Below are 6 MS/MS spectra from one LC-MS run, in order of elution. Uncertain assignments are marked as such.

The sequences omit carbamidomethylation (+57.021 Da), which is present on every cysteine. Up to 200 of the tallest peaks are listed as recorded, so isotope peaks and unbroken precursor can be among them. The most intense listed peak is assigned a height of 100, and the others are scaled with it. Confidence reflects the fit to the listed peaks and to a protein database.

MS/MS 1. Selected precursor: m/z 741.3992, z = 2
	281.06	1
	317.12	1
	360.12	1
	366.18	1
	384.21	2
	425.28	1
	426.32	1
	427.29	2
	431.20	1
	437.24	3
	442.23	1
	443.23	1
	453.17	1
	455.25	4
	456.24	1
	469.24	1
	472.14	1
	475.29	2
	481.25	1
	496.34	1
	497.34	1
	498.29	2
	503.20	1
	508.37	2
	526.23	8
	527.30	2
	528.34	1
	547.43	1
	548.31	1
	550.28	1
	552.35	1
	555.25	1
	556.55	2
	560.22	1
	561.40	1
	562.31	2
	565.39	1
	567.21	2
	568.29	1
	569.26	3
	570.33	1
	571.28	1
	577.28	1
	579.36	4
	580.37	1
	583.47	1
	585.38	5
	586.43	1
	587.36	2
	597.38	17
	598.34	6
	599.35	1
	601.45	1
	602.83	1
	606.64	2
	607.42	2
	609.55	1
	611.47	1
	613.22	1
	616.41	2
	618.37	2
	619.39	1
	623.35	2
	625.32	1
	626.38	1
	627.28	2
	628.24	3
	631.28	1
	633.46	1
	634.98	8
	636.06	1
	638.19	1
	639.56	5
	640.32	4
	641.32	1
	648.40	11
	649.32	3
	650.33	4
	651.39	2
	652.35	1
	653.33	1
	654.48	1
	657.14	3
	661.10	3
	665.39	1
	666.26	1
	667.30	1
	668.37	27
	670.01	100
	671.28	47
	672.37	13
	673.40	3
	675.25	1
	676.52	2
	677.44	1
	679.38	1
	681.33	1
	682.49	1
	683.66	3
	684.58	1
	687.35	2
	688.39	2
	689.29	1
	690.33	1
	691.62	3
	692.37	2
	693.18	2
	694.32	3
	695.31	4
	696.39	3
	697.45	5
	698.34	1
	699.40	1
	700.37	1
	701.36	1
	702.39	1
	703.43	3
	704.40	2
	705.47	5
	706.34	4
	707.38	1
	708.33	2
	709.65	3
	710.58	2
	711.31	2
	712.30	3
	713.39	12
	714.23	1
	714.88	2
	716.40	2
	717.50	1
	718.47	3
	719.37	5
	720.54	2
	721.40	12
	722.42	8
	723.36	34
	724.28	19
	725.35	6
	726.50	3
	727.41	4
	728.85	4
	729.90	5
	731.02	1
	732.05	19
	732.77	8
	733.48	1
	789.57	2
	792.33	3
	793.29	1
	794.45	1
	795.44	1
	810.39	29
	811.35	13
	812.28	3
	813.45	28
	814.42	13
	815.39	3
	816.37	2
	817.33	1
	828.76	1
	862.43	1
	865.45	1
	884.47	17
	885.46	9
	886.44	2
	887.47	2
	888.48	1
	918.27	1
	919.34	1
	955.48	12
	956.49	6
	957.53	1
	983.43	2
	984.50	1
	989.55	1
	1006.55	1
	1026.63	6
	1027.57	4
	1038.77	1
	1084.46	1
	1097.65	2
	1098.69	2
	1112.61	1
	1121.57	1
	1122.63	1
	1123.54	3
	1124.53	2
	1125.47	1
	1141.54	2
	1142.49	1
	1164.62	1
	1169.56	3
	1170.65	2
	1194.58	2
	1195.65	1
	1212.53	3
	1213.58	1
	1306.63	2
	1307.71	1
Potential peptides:
1) AAPGSAAAAAAPVSAAAR selected as M+1 | 99%
Calculated monoisotopic mass: 1479.7794 Da
Explained intensity: 54%
Order not fixed by the main ion series: P3-S5, P12-R18
Assigned peaks:
670.01: y16++
671.28: y7
810.39: b11
813.45: y9
668.37: b9
732.05: precursor-H2O++
597.38: b8
884.47: y10
672.37: y7 iso1
814.42: y9 iso1
811.35: b11 iso1
955.48: y11
721.40: b10-H2O
885.46: y10 iso1
732.77: precursor-NH3++
526.23: b7
1026.63: y12
598.34: b8 iso1
956.49: y11 iso1
650.33: b9-H2O
1027.57: y12 iso1
455.25: b6
579.36: b8-H2O
569.26: a8
792.33: b11-H2O
437.24: b6-H2O
508.37: b7-H2O
498.29: a7
711.31: a10
1097.65: y13
651.39: b9-H2O iso1
1098.69: y13 iso1
527.30: b7 iso1
580.37: b8-H2O iso1
793.29: b11-H2O iso1
456.24: b6 iso1

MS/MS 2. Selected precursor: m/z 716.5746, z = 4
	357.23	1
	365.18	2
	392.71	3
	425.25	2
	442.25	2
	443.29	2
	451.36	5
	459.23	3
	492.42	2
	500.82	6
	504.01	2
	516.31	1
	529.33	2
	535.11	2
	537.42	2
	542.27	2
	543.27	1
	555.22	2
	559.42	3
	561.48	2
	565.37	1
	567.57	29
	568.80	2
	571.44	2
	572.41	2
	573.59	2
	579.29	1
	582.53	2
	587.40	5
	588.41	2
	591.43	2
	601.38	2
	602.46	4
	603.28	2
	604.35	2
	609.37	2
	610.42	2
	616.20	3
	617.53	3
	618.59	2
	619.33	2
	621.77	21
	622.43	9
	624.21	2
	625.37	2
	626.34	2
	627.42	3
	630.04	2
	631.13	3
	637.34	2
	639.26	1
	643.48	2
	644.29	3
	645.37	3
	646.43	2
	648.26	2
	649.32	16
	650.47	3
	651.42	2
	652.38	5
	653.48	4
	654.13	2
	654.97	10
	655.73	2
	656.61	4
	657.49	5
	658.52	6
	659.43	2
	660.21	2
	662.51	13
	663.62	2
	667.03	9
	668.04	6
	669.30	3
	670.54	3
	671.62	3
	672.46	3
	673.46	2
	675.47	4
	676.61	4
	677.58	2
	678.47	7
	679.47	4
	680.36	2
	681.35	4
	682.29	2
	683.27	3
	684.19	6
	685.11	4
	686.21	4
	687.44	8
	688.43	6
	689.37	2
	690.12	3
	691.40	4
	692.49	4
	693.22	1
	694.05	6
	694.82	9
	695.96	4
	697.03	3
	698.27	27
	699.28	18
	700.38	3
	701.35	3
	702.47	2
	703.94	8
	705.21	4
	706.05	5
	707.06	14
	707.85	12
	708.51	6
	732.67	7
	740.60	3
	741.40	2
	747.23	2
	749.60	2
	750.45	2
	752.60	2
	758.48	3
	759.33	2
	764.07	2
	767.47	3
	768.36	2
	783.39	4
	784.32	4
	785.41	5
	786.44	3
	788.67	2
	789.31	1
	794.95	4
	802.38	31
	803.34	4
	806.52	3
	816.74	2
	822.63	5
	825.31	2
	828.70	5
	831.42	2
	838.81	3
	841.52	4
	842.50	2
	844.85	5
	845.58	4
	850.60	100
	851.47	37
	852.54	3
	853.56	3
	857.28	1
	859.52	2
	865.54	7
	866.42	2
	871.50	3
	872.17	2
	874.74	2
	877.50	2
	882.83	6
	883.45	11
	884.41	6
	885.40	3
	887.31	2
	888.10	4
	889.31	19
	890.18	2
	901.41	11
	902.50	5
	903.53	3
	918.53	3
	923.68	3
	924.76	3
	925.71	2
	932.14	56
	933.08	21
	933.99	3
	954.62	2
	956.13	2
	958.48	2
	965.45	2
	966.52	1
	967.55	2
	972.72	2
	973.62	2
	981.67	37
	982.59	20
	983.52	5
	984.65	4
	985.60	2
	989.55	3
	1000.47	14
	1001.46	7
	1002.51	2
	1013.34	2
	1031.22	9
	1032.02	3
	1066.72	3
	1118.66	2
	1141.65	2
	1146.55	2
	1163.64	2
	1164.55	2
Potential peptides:
1) TDNQGGASAVVYPSCPHDFNGRPCQK selected as M+1 | 99%
Calculated monoisotopic mass: 2861.2610 Da
Explained intensity: 30%
Order not fixed by the main ion series: T1-Q4, G5-A7, S8-A9, P13-F19, N20-K26
Assigned peaks:
850.60: y14++
932.14: y15++
981.67: y16++
567.57: y14+++
621.77: y15+++ or b13-H2O++
1000.47: b11
901.41: b10
883.45: b10-H2O
654.97: y16+++
1031.22: y17++
1001.46: b11 iso1
902.50: b10 iso1
644.29: b7
459.23: b4
859.52: y7

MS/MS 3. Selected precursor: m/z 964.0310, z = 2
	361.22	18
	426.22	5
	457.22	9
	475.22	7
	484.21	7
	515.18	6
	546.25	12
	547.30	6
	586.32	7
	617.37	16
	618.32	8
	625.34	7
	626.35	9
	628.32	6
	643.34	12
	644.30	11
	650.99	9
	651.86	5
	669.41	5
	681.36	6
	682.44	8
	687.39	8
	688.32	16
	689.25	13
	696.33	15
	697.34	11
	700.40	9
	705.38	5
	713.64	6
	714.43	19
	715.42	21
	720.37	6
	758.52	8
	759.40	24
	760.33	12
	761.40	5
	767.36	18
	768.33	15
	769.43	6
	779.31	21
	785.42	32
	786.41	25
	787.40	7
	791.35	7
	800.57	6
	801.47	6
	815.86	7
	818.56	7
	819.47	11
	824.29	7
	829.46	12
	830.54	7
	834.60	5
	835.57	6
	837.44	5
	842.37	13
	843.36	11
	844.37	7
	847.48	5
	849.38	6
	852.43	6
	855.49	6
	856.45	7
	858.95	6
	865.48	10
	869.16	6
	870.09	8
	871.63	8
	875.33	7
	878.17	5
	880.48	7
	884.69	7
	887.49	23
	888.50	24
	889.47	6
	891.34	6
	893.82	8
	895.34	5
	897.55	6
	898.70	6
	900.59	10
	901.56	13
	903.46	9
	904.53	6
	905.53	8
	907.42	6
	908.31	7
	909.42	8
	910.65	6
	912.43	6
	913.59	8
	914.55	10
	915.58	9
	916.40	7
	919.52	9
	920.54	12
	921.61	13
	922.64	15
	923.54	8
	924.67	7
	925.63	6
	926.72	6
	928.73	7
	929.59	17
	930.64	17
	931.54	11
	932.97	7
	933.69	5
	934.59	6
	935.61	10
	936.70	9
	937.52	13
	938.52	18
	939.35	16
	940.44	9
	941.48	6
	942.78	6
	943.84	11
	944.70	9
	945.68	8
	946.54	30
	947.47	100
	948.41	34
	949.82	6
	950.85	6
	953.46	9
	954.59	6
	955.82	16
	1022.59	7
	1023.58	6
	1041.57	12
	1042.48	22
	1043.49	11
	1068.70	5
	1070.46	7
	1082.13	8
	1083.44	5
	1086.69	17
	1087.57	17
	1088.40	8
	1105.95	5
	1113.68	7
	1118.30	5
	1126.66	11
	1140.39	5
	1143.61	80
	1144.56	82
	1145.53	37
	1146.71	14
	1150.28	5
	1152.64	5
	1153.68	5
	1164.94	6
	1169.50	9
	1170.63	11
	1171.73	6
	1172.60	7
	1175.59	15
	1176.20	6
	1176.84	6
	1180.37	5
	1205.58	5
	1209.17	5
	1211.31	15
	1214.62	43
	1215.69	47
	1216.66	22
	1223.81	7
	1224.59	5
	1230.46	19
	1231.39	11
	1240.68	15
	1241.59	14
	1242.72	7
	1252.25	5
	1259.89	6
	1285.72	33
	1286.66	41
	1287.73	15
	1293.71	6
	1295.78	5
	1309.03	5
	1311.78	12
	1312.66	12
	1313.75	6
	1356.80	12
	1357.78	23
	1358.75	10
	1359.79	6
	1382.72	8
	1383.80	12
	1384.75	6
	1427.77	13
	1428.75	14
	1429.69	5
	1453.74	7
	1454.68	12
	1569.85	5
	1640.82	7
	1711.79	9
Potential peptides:
1) SRRQSVAVAAVSPATSPSR | 85%
Calculated monoisotopic mass: 1926.0395 Da
Explained intensity: 9%
Order not fixed by the main ion series: R2-Q4, V8-A10, V11-S12, P13-R19
Assigned peaks:
785.42: b7
715.42: y7
714.43: b6
938.52: b9-NH3
767.36: b7-H2O
696.33: b6-H2O
901.56: y9
937.52: b9-H2O
1312.66: y14
920.54: y18++
700.40: y15++
1382.72: y15-NH3
856.45: a8
1313.75: y14 iso1

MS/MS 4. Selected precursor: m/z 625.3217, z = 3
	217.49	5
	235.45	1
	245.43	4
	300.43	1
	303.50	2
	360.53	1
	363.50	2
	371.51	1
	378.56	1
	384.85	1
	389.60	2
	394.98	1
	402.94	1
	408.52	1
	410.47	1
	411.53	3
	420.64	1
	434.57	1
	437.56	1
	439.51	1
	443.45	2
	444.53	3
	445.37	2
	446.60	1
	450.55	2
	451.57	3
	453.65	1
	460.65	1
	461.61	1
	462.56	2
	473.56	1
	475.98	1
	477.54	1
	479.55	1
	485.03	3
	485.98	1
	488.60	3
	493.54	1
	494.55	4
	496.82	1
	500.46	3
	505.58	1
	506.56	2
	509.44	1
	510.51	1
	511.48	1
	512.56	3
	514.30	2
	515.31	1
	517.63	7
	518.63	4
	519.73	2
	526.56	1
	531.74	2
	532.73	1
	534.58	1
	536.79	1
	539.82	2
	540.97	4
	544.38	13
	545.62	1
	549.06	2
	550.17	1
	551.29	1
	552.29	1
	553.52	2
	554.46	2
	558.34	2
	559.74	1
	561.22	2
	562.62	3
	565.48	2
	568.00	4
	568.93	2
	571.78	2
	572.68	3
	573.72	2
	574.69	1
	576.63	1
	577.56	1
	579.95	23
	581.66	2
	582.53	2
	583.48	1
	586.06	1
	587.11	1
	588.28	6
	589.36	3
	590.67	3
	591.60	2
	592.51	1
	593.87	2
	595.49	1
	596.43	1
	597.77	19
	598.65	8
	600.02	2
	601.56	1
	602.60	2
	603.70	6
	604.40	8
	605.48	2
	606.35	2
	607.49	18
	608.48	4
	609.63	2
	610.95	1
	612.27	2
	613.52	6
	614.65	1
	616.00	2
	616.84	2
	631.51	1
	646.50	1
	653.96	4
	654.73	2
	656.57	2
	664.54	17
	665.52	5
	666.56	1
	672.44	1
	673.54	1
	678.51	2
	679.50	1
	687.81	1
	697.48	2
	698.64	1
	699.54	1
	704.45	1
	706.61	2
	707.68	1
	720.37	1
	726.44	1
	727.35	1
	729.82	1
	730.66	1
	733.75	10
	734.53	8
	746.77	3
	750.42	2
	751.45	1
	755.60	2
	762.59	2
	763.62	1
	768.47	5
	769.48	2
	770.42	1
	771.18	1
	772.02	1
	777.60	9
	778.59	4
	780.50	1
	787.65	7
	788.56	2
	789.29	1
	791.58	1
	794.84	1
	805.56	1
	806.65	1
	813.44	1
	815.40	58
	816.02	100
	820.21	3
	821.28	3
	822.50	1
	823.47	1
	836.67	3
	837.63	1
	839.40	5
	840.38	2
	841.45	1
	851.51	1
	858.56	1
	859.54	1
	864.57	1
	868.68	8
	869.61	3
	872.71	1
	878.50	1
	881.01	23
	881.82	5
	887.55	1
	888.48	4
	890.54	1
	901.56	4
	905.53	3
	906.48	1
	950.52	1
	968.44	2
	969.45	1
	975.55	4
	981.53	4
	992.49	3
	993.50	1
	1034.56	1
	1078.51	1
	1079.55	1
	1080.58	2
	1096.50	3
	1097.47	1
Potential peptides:
1) HPM[Oxidation]LMAAAEQIFGAGGKK selected as M+1 | 55%
2) HPMLM[Oxidation]AAAEQIFGAGGKK selected as M+1 | 45%
The fragments leave the site open.
Assigned peaks (best match):
579.95: y12-H2O++
664.54: y7
544.38: y11-H2O++
777.60: y8
868.68: y17++
665.52: y7 iso1
768.47: b7
778.59: y8 iso1
697.48: b6
769.48: b7 iso1
553.52: y11++

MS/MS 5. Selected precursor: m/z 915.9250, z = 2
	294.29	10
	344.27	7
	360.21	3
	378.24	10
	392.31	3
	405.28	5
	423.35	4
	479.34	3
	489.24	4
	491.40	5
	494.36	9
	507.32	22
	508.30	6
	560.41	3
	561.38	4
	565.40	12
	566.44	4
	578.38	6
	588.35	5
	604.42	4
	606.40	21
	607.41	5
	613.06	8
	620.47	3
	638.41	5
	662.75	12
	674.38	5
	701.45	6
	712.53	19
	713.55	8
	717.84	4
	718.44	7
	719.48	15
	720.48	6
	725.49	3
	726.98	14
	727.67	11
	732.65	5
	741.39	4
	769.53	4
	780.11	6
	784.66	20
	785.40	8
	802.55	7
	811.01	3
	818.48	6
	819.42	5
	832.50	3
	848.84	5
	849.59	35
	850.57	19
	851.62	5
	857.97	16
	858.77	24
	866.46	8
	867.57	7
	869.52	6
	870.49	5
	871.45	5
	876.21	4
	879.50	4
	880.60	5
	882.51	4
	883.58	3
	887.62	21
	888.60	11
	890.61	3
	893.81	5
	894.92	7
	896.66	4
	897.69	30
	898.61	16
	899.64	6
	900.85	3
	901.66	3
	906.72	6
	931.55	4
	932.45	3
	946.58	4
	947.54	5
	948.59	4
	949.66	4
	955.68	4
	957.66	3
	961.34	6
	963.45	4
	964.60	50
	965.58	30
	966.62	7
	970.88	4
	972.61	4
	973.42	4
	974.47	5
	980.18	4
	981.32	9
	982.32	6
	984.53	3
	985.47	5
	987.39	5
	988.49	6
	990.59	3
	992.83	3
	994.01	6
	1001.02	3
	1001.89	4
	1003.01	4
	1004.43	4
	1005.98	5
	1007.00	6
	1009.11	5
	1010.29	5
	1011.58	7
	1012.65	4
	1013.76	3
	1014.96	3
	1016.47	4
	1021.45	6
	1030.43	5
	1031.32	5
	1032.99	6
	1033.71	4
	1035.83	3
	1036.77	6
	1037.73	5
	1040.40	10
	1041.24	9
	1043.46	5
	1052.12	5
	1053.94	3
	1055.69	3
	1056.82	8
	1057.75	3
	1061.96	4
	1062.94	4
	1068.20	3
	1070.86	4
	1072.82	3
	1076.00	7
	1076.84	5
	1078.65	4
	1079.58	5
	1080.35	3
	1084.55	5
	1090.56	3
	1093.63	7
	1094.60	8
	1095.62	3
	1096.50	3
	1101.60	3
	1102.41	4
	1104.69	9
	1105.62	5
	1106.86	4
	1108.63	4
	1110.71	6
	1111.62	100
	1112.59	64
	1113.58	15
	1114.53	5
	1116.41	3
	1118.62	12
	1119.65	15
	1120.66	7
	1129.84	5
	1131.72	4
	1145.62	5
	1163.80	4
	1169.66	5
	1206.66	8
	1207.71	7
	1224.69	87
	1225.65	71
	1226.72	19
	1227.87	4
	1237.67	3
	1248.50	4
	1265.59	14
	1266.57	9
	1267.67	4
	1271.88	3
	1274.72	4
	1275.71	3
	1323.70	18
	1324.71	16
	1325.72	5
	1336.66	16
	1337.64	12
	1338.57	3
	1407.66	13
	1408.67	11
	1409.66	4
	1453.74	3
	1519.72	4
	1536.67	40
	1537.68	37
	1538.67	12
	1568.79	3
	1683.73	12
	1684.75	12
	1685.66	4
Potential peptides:
1) DFDEVLFDHFAAEFK selected as M+1 | 99%
Calculated monoisotopic mass: 1828.8308 Da
Explained intensity: 54%
Order not fixed by the main ion series: none
Assigned peaks:
1111.62: y9
1224.69: y10
1225.65: y10 iso1
1112.59: y9 iso1
964.60: y8
1536.67: b13
1537.68: b13 iso1
849.59: y7
965.58: y8 iso1
507.32: b4
606.40: b5
784.66: y13++
712.53: y6
850.57: y7 iso1
1323.70: y11
1336.66: b11
857.97: y14++
1324.71: y11 iso1
719.48: b6
726.98: y12++
1265.59: b10
1407.66: b12
565.40: y5
662.75: y11++
1337.64: b11 iso1
1684.75: b14 iso1
1683.73: b14
1118.62: b9
1408.67: b12 iso1
294.29: y2
378.24: b3
1266.57: b10 iso1
494.36: y4
1206.66: y10-H2O
713.55: y6 iso1
866.46: b7
1094.60: y9-NH3
1093.63: y9-H2O
508.30: b4 iso1
578.38: a5
701.45: b6-H2O
720.48: b6 iso1
588.35: b5-H2O
607.41: b5 iso1
947.54: y8-NH3
405.28: y3-H2O
946.58: y8-H2O
489.24: b4-H2O
423.35: y3
566.44: y5 iso1
1095.62: y9-NH3 iso1
479.34: a4
832.50: y7-NH3
360.21: b3-H2O

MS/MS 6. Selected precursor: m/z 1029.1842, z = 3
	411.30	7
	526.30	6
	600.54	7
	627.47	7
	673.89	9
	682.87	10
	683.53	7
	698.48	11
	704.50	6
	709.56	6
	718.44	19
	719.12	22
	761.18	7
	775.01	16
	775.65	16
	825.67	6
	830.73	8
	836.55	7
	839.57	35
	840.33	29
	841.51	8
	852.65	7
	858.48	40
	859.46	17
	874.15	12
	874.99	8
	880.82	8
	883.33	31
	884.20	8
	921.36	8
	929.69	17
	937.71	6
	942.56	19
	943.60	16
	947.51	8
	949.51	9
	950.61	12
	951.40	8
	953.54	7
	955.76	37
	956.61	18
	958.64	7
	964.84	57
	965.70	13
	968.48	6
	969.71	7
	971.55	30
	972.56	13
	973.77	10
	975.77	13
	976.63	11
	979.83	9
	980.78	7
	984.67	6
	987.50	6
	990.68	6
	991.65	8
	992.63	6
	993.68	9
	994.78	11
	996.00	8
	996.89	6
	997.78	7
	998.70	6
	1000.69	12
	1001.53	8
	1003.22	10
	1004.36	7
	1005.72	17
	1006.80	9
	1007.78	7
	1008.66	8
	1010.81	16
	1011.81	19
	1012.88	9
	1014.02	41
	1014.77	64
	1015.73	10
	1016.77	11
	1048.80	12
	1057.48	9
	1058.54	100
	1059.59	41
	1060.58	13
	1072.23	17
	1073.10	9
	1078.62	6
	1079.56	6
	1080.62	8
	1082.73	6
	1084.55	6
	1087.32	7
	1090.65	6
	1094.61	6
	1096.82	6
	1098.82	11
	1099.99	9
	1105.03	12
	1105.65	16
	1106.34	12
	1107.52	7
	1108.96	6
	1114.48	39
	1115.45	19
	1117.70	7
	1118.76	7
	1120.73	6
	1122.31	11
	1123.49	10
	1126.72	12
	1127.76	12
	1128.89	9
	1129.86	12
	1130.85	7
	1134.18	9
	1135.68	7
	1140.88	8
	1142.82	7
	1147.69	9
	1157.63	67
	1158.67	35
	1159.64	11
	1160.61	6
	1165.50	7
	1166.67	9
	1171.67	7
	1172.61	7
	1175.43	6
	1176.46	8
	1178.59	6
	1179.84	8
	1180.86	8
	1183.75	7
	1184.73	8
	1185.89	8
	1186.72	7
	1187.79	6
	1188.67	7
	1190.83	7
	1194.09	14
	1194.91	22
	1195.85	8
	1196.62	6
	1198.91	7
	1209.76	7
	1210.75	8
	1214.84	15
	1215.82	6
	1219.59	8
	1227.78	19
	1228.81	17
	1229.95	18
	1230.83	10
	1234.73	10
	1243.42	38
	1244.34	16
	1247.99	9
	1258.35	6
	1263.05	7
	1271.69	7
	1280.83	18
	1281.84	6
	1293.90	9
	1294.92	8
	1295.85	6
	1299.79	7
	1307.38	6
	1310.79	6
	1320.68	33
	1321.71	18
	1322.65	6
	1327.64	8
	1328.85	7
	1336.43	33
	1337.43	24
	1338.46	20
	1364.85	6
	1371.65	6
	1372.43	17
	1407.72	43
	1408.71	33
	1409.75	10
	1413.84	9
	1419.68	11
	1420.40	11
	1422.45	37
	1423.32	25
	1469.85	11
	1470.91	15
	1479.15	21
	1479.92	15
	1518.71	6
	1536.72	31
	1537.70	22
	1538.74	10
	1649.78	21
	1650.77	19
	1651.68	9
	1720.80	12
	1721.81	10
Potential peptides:
1) KLTAWGGIDALTHALESYVSICATDYTK selected as M+1 | 99%
Calculated monoisotopic mass: 3083.5274 Da
Explained intensity: 45%
Order not fixed by the main ion series: K1-L2, T3-A4, G7-I8, A10-L11, Y26-K28
Assigned peaks:
1058.54: y9
1157.63: y10
964.84: b18++
1407.72: y12
1014.02: b19++
1059.59: y9 iso1
858.48: y7
1114.48: b21++
1243.42: y23++
955.76: b18-H2O++
1422.45: y26++
1158.67: y10 iso1
839.57: b16++
1408.71: y12 iso1
1336.43: y24++
1320.68: y11
883.33: b17++
1536.72: y13
971.55: y8
1537.70: y13 iso1
1649.78: y14
1650.77: y14 iso1
942.56: b9
718.44: b14++
1227.78: b12
1321.71: y11 iso1
1229.95: b23++
1228.81: b12 iso1
859.46: y7 iso1
929.69: y16++
1072.23: y19++
775.01: b15++
1214.84: y22++
1194.09: b22++
972.56: y8 iso1
1129.86: y20++
1720.80: y15
1048.80: b20-H2O++
1126.72: b11
698.48: y6
1469.85: b27++ or y27-H2O++
1721.81: y15 iso1
1210.75: b12-NH3
1209.76: b12-H2O
627.47: y5
600.54: b5
953.54: y8-H2O
411.30: y3
1364.85: b13
526.30: y4
1518.71: y13-H2O

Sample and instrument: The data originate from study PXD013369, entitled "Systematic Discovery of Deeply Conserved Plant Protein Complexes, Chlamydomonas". This one is from Chlamydomonas reinhardtii. Conditions of this sample: run type: fraction series; material: whole cells; fraction: 50. Proteins were cut into peptides with trypsin. How were the ions fragmented? By CID. Fragment masses are of low resolution, good to about 0.5 m/z.